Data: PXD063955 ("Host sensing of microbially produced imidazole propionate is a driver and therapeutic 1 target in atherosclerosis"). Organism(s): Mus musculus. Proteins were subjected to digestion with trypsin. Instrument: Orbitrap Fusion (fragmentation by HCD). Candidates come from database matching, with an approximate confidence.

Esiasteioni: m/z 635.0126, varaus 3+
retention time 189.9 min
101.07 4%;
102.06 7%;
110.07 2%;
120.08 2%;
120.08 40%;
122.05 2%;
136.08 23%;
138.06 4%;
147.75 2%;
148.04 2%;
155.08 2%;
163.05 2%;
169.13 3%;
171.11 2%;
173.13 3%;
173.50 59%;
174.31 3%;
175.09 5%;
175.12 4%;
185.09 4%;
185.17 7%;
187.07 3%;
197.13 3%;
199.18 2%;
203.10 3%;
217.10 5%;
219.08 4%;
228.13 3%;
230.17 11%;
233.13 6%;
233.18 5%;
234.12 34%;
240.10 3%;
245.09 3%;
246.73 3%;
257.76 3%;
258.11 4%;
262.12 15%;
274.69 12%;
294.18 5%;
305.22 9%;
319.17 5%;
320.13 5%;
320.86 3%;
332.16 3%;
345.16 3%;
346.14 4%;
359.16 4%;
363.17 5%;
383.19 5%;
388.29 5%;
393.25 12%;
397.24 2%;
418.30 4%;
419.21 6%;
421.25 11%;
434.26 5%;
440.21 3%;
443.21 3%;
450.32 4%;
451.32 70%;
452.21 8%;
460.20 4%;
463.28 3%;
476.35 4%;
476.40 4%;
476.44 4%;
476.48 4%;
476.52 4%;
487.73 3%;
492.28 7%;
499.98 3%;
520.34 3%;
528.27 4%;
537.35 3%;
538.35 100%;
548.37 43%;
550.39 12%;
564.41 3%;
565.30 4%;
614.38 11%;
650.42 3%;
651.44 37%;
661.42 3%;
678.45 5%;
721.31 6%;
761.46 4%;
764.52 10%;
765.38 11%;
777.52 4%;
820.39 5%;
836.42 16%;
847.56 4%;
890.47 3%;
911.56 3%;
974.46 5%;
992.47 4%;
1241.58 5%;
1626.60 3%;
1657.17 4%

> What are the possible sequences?
1) NFTTEQVTAM(ox)LLSK(tmtpro) (99%)

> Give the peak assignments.
101.07 = Imm-Q | 102.06 = Imm-E | 120.08 = Imm-F | 185.09 = int(TT-18) | 203.10 = int(TT) | 219.08 = int(AM(ox)) | 228.13 = int(QV) | 234.12 = a2 | 240.10 = int(EQ-18) | 245.09 = b2-17 | 258.11 = int(EQ) | 262.12 = b2 | 305.22 = cleaved tag | 320.13 = int(TAM(ox)) | 332.16 = int(AM(ox)L) | 345.16 = b3-18 | 346.14 = b3-17 | 359.16 = int(TEQ) | 363.17 = b3 | 451.32 = y1 | 460.20 = int(TTEQ) | 520.34 = y2-18 | 538.35 = y2 | 651.44 = y3 | 721.31 = b6 | 764.52 = y4 | 820.39 = b7 | 847.56 = y5-64 | 911.56 = y5 | 974.46 = b9-18 | 992.47 = b9

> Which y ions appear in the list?
y1, y2, y3, y4 and y5.